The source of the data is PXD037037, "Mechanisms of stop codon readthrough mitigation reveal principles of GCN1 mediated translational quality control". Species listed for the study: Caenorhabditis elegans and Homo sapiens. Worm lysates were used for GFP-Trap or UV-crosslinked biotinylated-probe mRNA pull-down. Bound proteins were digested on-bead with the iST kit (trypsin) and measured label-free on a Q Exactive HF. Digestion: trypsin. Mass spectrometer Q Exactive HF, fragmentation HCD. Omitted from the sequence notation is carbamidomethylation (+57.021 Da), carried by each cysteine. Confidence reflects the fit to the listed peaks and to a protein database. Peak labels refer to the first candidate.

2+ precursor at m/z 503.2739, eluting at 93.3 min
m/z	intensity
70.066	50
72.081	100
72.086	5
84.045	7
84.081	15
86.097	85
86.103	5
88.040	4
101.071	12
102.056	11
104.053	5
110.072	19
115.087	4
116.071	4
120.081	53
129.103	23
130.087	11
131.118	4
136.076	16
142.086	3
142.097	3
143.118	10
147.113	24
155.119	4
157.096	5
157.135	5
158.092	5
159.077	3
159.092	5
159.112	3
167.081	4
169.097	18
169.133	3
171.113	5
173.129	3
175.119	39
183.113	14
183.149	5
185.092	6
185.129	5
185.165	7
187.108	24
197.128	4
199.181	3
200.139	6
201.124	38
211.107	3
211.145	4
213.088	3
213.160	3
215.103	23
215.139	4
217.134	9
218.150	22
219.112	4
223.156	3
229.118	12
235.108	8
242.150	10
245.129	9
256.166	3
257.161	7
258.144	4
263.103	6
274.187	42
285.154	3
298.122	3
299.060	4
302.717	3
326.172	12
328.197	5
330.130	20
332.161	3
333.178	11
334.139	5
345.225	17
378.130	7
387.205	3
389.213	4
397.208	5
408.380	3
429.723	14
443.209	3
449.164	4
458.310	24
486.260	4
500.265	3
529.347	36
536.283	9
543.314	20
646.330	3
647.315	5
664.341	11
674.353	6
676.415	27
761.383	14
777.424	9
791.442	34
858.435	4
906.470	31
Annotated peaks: y(1) at 175.119 | y(2) at 274.187 | y(3) at 345.225 | y(4) at 458.310 | y(5) at 529.347 | y(6) at 676.415 | y(7) at 791.442 | y(8) at 906.470 | b(2) at 215.103 | b(3) at 330.130 | y(1)-NH3 at 158.092 | y(2)-NH3 at 257.161 | y(3)-NH3 at 328.197 | a(2) at 187.108 | AV-CO internal at 143.118 | AL-CO internal at 157.135 | AV internal at 171.113 | AL internal at 185.129 | FA internal at 219.112 | DF-CO internal at 235.108 | ALA internal at 256.166 | DF internal at 263.103 | DFA internal at 334.139 | N[+0.9840]DF internal at 378.130 | N[+0.9840]DFA internal at 449.164 | Imm-V at 72.081 | Imm-L/I at 86.097 | Imm-D at 88.040 | Imm-F at 120.081
Assignment: VN[+0.9840]DFALAVR
Reliability: secure
Calculated monoisotopic mass: 1004.5291 Da
Error: +4.1 ppm
Bond coverage: 8 of 8
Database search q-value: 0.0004
From protein: Cytochrome c oxidase subunit 5A, mitochondrial (cox-5A, P55954)
Species: Caenorhabditis elegans
Residues whose order the peaks leave open: none